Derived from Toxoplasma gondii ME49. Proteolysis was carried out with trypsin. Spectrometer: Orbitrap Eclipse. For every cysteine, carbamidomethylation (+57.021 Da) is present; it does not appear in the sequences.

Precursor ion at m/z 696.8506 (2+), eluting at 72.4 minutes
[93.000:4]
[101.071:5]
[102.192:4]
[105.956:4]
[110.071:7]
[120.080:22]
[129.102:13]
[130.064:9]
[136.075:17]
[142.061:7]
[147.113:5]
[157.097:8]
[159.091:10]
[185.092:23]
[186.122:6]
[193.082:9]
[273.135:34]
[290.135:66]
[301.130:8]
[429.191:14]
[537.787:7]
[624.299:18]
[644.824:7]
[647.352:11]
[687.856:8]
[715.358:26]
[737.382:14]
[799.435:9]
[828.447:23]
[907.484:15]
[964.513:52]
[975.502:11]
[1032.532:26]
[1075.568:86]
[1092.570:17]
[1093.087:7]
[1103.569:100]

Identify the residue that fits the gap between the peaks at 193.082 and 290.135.
Delta = 97.053; match: proline (P) (residue mass 97.053).

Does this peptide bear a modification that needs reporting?
None.

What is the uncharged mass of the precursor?
In daltons, 1391.687, from (m/z − 1.00728) × 2.

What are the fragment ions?
193.082: y2, 290.135: y3, 715.358: b6, 828.447: b7, 975.502: b8, 1032.532: b9, 1103.569: b10, 1075.568: a10, 157.097: internal PS-CO, 185.092: internal PS, 120.080: F immonium

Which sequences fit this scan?
RLVACDIFGAPSS [99%]

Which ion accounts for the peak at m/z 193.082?
The ion observed at m/z 193.082 is y2. It represents the last 2 residues (SS), charge 1+.